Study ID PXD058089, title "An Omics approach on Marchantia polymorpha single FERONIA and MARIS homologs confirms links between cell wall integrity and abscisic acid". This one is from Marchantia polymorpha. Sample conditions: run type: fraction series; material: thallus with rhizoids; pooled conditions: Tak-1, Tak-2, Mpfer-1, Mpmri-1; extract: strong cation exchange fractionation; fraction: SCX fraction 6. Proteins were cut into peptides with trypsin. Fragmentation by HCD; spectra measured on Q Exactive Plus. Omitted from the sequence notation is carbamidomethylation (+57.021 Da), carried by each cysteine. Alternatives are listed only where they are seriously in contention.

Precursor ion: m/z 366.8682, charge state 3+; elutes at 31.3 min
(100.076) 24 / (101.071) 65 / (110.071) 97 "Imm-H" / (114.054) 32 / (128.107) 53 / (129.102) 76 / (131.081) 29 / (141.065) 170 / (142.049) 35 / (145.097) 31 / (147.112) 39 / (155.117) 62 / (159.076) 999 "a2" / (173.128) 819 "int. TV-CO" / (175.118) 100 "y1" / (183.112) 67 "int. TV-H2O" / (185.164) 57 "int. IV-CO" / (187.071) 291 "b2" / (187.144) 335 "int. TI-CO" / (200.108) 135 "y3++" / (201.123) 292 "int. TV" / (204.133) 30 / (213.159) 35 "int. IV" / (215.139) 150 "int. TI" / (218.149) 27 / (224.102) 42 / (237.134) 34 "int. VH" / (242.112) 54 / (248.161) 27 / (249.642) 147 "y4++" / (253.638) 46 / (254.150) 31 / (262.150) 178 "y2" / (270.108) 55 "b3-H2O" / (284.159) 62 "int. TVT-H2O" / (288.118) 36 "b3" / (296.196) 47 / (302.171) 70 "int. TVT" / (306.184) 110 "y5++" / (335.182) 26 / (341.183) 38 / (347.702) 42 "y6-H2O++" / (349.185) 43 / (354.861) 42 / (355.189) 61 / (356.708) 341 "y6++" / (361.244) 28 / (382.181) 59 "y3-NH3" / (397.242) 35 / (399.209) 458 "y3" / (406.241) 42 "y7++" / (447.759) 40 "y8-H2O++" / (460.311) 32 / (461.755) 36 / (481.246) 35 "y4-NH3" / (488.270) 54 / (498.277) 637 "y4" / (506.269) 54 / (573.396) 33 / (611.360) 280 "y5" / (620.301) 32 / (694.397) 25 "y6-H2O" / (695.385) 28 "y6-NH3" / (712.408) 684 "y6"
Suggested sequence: DATVTIVHSR
How sure: very high
Also possible: none close
PTMs: none | Intensity explained: 82% | Bond coverage: 8 of 9 | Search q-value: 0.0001 | Organism: Marchantia polymorpha